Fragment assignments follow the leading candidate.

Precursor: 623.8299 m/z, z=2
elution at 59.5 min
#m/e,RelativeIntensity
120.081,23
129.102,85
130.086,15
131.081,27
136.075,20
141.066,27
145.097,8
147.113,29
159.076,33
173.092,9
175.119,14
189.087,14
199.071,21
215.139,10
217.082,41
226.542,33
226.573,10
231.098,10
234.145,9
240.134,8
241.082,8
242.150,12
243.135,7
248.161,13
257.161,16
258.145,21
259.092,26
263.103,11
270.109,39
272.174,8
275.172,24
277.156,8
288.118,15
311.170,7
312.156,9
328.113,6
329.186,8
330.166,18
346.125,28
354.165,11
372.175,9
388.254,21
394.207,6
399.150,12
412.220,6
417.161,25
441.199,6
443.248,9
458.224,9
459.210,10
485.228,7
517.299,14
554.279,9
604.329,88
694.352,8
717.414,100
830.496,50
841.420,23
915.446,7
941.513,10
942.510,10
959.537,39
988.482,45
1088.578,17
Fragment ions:
147.113 y1+ +K
275.172 y2+ +Q
388.254 y3+ +L
517.299 y4+ +E
604.329 y5+ +S
717.414 y6+ +L
830.496 y7+ +L
959.537 y8+ +E
1088.578 y9+ +E
159.076 b2+ +AS
288.118 b3+ +E
417.161 b4+ +E
129.102 y1-H2O+
130.086 y1-NH3+
257.161 y2-H2O+
258.145 y2-NH3+
942.510 y8-NH3+
141.066 b2-H2O+
270.109 b3-H2O+
399.150 b4-H2O+
131.081 a2+
189.087 int. SE-CO
199.071 int. SE-H2O
215.139 int. EL-CO
217.082 int. SE
231.098 int. EE-CO
241.082 int. EE-H2O
242.150 int. LQ
243.135 int. EL
259.092 int. EE
312.156 int. LSE-H2O
328.113 int. SEE-H2O
330.166 int. LSE
346.125 int. SEE
354.165 int. EEL-H2O
372.175 int. EEL
443.248 int. ELLS
458.224 int. SELQ
459.210 int. SEEL
Peptide call: ASEELLSELQK - very high, 99%
Modifications: none
Mass error: +0.0 ppm
Bond coverage: 9 of 10
Protein match: Large ribosomal subunit protein bL9 (rplI, H9UDB2)
Taxon: Fervidobacterium pennivorans
Precursor neutral mass: 1245.645 Da

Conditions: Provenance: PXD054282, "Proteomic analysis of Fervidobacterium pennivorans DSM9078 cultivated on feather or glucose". Species of origin: Fervidobacterium pennivorans DSM 9078. The sample: strain: DSM 9078; genome: CP003260. The peptides come from proteins digested with trypsin. The mass spectrometer used for acquisition was Orbitrap Exploris 480.